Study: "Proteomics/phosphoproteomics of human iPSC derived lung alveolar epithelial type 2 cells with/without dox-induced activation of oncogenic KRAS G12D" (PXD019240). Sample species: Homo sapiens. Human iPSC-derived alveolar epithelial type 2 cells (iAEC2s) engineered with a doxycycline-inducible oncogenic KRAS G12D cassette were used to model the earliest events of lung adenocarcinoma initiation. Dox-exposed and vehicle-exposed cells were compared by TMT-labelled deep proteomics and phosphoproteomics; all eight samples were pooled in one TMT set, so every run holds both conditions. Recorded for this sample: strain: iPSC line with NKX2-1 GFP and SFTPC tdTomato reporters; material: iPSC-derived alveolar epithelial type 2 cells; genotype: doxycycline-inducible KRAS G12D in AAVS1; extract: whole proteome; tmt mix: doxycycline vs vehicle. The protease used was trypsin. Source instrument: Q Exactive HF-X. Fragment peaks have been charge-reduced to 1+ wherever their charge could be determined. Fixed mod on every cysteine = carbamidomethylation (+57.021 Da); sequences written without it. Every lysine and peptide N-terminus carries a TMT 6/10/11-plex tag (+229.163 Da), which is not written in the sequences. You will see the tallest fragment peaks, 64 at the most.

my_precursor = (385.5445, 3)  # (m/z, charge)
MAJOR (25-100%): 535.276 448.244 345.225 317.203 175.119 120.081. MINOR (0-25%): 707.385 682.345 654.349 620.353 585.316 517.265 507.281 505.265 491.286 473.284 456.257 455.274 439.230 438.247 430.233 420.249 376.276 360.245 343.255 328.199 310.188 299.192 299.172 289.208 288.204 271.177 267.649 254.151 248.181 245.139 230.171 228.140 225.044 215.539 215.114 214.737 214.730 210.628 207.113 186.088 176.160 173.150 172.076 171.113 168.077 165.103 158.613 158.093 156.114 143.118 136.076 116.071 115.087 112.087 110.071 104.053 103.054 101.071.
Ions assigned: 175.119 (y1 +R); 288.204 (y2 +I); 345.225 (y3 +G); 473.284 (y4 +Q); 620.353 (y5 +F); 707.385 (y6 +S); 317.203 (b1 +S); 448.244 (b2 +M); 535.276 (b3 +S); 682.345 (b4 +F); 158.093 (y1-NH3); 271.177 (y2-NH3); 328.199 (y3-NH3); 455.274 (y4-H2O); 456.257 (y4-NH3); 430.233 (b2-H2O); 517.265 (b3-H2O); 289.208 (a1); 420.249 (a2); 507.281 (a3); 654.349 (a4); 143.118 (int. GI-CO); 171.113 (int. GI); 186.088 (int. QG); 299.172 (int. QGI); 101.071 (immonium Q); 104.053 (immonium M); 112.087 (immonium R-NH3); 120.081 (immonium F); 230.171 (cleaved tag)
Ranking:
* SMSFQGIR	99%
Chemical formula: C47[13C]4H84N13[15N]O14S; Mass error: +0.0 ppm; Backbone bonds with an ion: 7 of 7; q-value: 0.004; Source protein: Desmoplakin (DSP, P15924); Observed mass: 1153.612 Da; Stretches of unproven order: none